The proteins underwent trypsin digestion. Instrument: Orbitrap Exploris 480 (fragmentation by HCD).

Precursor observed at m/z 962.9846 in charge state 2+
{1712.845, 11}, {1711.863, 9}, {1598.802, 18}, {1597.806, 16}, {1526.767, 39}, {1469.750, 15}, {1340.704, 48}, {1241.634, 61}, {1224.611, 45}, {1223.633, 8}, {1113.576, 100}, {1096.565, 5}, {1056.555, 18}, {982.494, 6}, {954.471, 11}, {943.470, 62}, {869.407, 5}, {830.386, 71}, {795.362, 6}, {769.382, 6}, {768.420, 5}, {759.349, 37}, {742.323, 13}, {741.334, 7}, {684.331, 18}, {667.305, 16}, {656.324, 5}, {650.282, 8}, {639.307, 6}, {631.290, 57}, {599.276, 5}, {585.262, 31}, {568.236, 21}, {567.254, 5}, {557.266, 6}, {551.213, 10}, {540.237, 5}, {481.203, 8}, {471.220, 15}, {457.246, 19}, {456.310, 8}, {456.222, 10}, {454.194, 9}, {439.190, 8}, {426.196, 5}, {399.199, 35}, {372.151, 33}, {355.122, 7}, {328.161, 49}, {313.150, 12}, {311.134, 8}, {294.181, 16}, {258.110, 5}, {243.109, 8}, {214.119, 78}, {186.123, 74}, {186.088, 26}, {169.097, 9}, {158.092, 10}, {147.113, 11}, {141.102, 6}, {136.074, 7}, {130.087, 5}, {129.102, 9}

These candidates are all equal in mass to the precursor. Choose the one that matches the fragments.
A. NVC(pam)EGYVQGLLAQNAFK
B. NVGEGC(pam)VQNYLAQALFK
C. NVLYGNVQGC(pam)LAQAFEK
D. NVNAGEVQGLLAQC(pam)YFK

D: NVNAGEVQGLLAQC(pam)YFK.

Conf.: 0.90
Ion assignments: y1 (147.11) | y2 (294.18) | y3 (457.25) | y4 (631.29) | y5 (759.35) | y6 (830.39) | y7 (943.47) | y8 (1056.56) | y9 (1113.58) | y10 (1241.63) | y11 (1340.70) | y12 (1469.75) | y13 (1526.77) | y14 (1597.81) | b2 (214.12) | b3 (328.16) | b4 (399.20) | b5 (456.22) | b6 (585.26) | b7 (684.33) | b9 (869.41) | b10 (982.49) | y1-H2O (129.10) | y1-NH3 (130.09) | y5-NH3 (742.32) | y10-NH3 (1224.61) | b3-NH3 (311.13) | b5-NH3 (439.19) | b6-H2O (567.25) | b6-NH3 (568.24) | b7-NH3 (667.31) | b8-NH3 (795.36) | a2 (186.12) | a6 (557.27) | prec-NH3 2+ (954.47) | int NA-CO (158.09) | int NA (186.09) | int NAG (243.11) | int AGE (258.11) | int NAGE (372.15) | imm(Y) (136.07) | y14 13C (1598.80)